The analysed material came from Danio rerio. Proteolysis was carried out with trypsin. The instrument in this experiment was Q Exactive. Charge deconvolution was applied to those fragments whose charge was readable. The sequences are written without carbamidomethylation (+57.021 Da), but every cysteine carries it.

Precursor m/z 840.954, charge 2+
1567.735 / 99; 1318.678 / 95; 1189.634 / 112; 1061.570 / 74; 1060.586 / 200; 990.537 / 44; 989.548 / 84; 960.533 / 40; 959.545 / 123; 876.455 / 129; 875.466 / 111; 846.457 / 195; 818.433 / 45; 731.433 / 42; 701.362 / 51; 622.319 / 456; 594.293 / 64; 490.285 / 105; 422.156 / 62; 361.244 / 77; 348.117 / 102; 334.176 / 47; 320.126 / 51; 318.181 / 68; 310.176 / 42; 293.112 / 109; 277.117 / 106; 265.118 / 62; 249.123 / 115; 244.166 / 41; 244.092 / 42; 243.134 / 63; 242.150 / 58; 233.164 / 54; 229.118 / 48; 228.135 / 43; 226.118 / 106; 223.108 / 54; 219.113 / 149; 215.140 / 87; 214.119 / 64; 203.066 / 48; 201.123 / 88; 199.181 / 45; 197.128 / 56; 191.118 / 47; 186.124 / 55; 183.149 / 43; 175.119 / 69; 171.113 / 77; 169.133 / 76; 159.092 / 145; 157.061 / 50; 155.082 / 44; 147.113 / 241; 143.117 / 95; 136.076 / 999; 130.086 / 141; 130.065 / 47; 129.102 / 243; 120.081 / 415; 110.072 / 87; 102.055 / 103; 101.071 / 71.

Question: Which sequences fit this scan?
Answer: FAVEFVIGPVPQYSK
Chance of being right: 98%

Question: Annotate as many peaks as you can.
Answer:
101.071  Q immonium
102.055  E immonium
120.081  F immonium
129.102  y1-H2O
130.086  y1-NH3
136.076  Y immonium
147.113  y1
191.118  a2
219.113  b2
318.181  b3
594.293  b5
622.319  y5
818.433  y7
875.466  y8

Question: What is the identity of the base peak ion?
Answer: The ion observed at m/z 136.076 is Y immonium. It represents the immonium ion of tyrosine.

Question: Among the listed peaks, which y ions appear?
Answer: y1, y5, y7 and y8.

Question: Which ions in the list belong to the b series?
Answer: b2, b3 and b5.

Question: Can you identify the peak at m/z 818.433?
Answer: The ion observed at m/z 818.433 is y7. It represents the last 7 residues (PVPQYSK), charge 1+.